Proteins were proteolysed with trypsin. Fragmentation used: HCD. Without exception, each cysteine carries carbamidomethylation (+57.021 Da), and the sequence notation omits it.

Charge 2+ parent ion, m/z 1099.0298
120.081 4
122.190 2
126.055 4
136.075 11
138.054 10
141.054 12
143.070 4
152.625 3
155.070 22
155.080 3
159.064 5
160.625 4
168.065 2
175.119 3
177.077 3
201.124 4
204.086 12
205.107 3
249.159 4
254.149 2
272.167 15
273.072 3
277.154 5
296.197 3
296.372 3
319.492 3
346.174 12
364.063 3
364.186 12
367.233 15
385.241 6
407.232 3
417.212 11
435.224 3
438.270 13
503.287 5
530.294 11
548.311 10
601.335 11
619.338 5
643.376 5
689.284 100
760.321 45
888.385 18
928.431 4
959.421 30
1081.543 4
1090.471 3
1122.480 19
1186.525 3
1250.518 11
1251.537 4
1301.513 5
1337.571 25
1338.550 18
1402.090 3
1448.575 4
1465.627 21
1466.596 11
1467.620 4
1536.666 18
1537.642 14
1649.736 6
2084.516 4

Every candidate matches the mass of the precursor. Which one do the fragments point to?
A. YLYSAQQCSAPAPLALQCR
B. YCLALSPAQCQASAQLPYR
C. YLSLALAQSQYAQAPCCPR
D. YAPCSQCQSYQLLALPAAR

Candidate C: YLSLALAQSQYAQAPCCPR. Matched b and y ion counts: 2 for A, 3 for B, 13 for C and 1 for D.

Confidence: fairly confident
Other candidates: YLSALLAQSQYAQAPCCPR - doubtful
Interpreted peaks (top candidate): 136.075 is imm Y | 175.119 is y1 | 201.124 is int LS | 249.159 is a2 | 277.154 is b2 | 346.174 is b3-18 | 364.186 is b3 | 530.294 is b5-18 | 548.311 is b5 | 643.376 is b6-18 | 689.284 is y5 | 760.321 is y6 | 888.385 is y7 | 959.421 is y8 | 1122.480 is y9 | 1337.571 is y11 | 1465.627 is y12 | 1536.666 is y13 | 1649.736 is y14